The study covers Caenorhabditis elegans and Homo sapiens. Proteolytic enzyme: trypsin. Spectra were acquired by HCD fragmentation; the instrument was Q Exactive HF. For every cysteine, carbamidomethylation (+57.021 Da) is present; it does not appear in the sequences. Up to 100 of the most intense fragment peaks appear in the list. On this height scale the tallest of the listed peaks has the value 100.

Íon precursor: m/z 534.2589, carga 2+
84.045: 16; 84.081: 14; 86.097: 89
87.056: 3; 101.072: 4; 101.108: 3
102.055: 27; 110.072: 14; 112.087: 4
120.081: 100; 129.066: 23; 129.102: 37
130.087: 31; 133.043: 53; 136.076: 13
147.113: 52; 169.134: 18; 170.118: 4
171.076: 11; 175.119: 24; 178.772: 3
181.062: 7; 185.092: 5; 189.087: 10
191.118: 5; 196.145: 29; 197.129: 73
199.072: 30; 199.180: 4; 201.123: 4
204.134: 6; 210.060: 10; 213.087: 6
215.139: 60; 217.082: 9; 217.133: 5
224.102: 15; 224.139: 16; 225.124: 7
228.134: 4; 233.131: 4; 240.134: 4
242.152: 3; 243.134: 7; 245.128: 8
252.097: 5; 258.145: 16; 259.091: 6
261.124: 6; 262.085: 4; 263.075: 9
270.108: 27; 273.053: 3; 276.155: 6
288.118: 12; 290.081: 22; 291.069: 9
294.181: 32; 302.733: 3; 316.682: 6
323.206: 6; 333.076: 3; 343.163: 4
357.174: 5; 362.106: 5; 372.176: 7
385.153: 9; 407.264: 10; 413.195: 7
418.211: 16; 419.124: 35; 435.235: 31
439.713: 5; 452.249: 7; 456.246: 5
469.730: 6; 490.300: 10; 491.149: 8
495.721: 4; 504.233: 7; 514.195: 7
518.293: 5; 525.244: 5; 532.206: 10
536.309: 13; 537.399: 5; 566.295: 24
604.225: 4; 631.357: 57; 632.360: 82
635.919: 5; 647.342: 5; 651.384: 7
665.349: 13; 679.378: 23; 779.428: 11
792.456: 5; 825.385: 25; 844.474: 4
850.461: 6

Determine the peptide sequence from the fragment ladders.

The precursor, m/z 534.2589 with charge state 2+, has neutral mass 1066.503 Da.

y series, C-terminal end first, starting from the mass of water plus a proton (19.018):
y1 147.113: +128.095 = K
y2 294.181: +147.068 = F
y3 407.264: +113.083 = L/I
y4 536.309: +129.045 = E
y5 665.349: +129.040 = E
y6 825.385: +160.036 = C(+57.02)
Whole peptide (MH+) minus the last y ion: 242.13 = perhaps E + L/I, or K + N (order unknown)

b series, reading in from the N-terminus, initial value a proton (1.007):
b2 243.134: +242.127 = perhaps E + L/I, or K + N (order unknown)
b4 532.206: +289.072 = perhaps C(+57.02) + E (order unknown)

These singly charged ions give only part of the sequence: (242.127 Da)CEELFK. Read L as L or I.

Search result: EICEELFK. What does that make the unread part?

EI accounts for the 242.127 gap (calc. 242.127).
Total: 1066.500 Da calculated, 1066.503 Da from the precursor.

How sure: 99%
Labelled peaks: 147.113 [y1]; 294.181 [y2]; 407.264 [y3]; 536.309 [y4]; 665.349 [y5]; 825.385 [y6]; 413.195 [y6++]; 243.134 [b2]; 532.206 [b4]; 129.102 [y1-H2O]; 130.087 [y1-NH3]; 518.293 [y4-H2O]; 647.342 [y5-H2O]; 225.124 [b2-H2O]; 385.153 [b3-H2O]; 514.195 [b4-H2O]; 102.055 [a1]; 215.139 [a2]; 372.176 [int EEL]; 419.124 [int CEE]; 84.045 [Imm-E-H2O]; 84.081 [Imm-K-NH3]; 86.097 [Imm-L/I]; 101.108 [Imm-K]; 120.081 [Imm-F]; 133.043 [Imm-C(cam)]